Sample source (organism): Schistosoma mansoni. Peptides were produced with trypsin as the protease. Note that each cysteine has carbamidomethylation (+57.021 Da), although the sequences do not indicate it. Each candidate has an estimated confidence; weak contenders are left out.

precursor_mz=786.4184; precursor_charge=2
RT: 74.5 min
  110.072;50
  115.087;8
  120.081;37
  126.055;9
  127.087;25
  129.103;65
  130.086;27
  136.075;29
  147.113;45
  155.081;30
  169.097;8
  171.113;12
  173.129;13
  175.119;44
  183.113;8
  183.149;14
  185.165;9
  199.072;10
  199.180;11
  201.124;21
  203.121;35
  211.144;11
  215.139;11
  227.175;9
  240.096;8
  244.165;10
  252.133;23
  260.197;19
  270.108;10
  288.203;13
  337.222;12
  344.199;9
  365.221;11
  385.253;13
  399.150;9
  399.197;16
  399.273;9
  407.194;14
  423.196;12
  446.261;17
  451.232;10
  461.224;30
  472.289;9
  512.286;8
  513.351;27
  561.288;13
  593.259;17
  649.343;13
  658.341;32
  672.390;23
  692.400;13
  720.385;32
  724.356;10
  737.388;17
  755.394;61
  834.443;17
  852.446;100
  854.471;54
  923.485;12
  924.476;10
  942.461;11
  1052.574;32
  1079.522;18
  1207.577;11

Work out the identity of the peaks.
- y8, 852.45
- y1-18, 129.10
- y7, 755.39
- imm. H, 110.07
- y1, 147.11
- imm. F, 120.08
- b7, 720.39
- y6, 658.34
- b2, 155.08
- y1-17, 130.09
- a2, 127.09
- b3, 252.13
- y2, 260.20
- y7-18, 737.39
- y4, 446.26
- y8-18, 834.44
- internal PPPN(+0.98)GE, 593.26
- internal PPPN(+0.98), 407.19
- internal PL-28, 183.15
- b6, 649.34
- y5, 561.29
- y9, 923.49
- a4, 337.22
- b4, 365.22
- internal PL, 211.14
- internal PN(+0.98)G, 270.11
- internal PN(+0.98)GE, 399.15
- b5, 512.29
- internal AP, 169.10

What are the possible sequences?
  GPPLFHAPPPN(+0.98)GEIK (confident)

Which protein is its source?
Dolichyl-diphosphooligosaccharide-proteinglycos yl transferase-related (G4VH66), residues 240 to 254.

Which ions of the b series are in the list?
b2, b3, b4, b5, b6 and b7.

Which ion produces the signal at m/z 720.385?
m/z 720.385 represents b7, namely the first 7 residues (GPPLFHA), charge 1+.

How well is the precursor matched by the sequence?
The m/z should be 786.4145 in theory, so the error is +5.0 ppm.